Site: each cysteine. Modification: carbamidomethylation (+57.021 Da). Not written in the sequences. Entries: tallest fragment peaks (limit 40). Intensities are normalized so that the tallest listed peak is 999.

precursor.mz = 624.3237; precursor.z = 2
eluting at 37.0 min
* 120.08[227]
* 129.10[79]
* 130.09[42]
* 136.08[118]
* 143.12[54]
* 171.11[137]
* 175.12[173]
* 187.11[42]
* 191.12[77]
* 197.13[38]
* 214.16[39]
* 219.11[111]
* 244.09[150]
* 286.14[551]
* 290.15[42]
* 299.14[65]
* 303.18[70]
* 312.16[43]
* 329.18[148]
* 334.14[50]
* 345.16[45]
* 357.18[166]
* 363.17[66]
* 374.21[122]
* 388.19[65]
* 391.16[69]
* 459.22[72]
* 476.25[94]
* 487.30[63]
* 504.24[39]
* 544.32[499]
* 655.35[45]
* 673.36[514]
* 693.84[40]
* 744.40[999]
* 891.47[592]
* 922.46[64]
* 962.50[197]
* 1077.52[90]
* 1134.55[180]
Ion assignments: 744.40 [y7], 891.47 [y8], 286.14 [b3], 673.36 [y6], 544.32 [y5], 120.08 [imm F], 962.50 [y9], 1134.55 [y11], 175.12 [y1], 357.18 [b4], 244.09 [int GDA], 329.18 [a4], 171.11 [b2], 374.21 [y3], 219.11 [int AF], 476.25 [a5], 1077.52 [y10], 191.12 [int AF-CO], 303.18 [y2], 391.16 [int GDAF], 487.30 [y4], 143.12 [a2], 334.14 [int DAF], 655.35 [y6-H2O], 290.15 [int AFA], 504.24 [b5]
Top hit: LGDAFAEGLAQR
Confidence: 99%
Modifications: none
Elemental formula: C54H86N16O18
Precursor mass error: +1.8 ppm
Bond coverage: 11 of 11
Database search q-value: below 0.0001
Precursor neutral mass: 1246.633 Da

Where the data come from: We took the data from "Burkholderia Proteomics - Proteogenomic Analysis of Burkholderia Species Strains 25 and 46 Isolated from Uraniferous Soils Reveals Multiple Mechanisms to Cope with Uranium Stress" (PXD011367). Source species: Burkholderia sp. H5.7(2011). Sample conditions: strain: SRS-46; genome: SAMN08567954; material: cells; treatment: uranyl nitrate; dose: 1000 µM uranium; time: 1 day; medium: 4 M medium with 0.04% yeast extract. Digestion: trypsin. Instrument for these spectra: Q Exactive.